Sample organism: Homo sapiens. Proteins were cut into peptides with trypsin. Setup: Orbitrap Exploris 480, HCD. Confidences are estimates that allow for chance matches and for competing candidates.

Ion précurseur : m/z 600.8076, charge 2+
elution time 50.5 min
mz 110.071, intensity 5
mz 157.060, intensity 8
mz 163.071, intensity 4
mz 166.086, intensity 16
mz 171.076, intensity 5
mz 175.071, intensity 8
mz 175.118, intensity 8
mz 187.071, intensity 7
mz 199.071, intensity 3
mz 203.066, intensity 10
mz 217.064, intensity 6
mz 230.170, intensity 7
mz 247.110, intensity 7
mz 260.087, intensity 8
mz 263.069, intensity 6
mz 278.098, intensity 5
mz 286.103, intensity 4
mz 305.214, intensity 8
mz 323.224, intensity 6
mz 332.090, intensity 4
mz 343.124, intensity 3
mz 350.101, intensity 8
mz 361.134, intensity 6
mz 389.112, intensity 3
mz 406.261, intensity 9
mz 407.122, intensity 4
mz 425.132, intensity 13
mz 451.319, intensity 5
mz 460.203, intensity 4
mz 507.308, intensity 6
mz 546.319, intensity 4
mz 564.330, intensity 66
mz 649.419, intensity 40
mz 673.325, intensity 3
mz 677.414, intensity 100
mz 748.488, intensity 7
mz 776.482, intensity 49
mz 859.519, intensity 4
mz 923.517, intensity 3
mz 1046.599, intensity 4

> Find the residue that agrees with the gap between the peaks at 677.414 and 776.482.
It works out to 99.068, which fits valine (V) (residue mass 99.068).

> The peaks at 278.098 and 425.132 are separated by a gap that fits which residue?
The difference is 147.034, which corresponds to methionine (M) with oxidation, residue mass 147.035.

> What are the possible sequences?
[+304.2071]-TTGIVM[+15.9949]DSG 99%

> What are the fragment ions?
  163.071 y(2)
  175.071 internal-DS-CO
  203.066 internal-DS
  247.110 internal-VM[+15.9949]
  260.087 y(3)-H2O
  263.069 internal-M[+15.9949]D
  278.098 y(3)
  305.214 whole tag
  332.090 internal-M[+15.9949]DS-H2O
  350.101 internal-M[+15.9949]DS
  361.134 y(4)-CH4SO
  406.261 b(1)
  407.122 y(4)-H2O
  425.132 y(4)
  460.203 y(5)-CH4SO
  507.308 b(2)
  546.319 b(3)-H2O
  564.330 b(3)
  649.419 a(4)
  677.414 b(4)
  748.488 a(5)
  776.482 b(5)
  859.519 b(6)-CH4SO
  923.517 b(6)

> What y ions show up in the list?
y2, y3 and y4.

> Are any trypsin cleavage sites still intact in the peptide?
There are none.

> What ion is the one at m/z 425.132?
The peak at m/z 425.132 belongs to y(4), i.e. the last 4 residues (MDSG), charge 1+.